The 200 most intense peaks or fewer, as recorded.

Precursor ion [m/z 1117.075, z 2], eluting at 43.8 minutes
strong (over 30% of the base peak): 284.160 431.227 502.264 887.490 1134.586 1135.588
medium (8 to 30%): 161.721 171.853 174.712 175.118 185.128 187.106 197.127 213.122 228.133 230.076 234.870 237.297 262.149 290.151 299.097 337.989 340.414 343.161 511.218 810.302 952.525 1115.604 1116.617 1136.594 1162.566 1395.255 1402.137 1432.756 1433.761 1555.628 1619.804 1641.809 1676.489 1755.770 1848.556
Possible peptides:
1. (ac)-AVAFAIADGQLPSNTGAGYVIR: low, 40%
Peaks accounted for: 175.118 (y1), 185.128 (a2), 213.122 (b2), 284.160 (b3), 290.151 (internal AFA), 431.227 (b4), 502.264 (b5), 1134.586 (y11), 1135.588 (y11 iso1), 1136.594 (y11 iso2), 1432.756 (y14), 1433.761 (y14 iso1)

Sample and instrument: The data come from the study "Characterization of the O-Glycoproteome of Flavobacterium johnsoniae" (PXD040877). The biological material was derived from Flavobacterium johnsoniae UW101. Proteins were proteolysed with trypsin. Analysis was carried out on Orbitrap Fusion Lumos.